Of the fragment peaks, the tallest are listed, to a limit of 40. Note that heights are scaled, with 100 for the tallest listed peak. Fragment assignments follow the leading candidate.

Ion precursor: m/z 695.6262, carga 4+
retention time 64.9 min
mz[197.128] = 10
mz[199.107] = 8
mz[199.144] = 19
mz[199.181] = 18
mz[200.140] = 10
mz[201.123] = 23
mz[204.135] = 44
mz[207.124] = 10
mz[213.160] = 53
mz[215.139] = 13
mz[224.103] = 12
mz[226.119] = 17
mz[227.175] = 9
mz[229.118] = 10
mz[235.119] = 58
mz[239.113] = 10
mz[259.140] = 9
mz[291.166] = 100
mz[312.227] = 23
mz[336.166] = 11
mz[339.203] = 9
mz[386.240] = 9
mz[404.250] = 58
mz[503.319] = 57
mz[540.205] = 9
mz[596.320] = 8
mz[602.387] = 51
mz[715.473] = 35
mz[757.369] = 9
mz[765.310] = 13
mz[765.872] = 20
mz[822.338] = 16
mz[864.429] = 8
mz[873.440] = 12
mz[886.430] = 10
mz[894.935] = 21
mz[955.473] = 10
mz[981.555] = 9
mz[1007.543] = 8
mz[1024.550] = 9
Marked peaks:
204.14: y2
291.17: y3
404.25: y4
503.32: y5
602.39: y6
715.47: y7
1024.55: b8
894.94: b15++
386.24: y4-H2O
197.13: internal TI-H2O
199.14: internal VV
199.18: internal IL-CO
201.12: internal LS
207.12: internal PH-CO
213.16: internal LV
215.14: internal TI
226.12: internal PQ
227.18: internal IL
235.12: internal PH
239.11: internal HT
312.23: internal LVV
336.17: internal PHT
339.20: internal LPQ
596.32: internal PHTIF
Sequences that fit:
- SK[Succinyl]PHTIFLPQHTDADYILVVLSGK | less likely
Observed mass: 2778.476 Da

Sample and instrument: Digest: trypsin. Note that fragmentation was by HCD.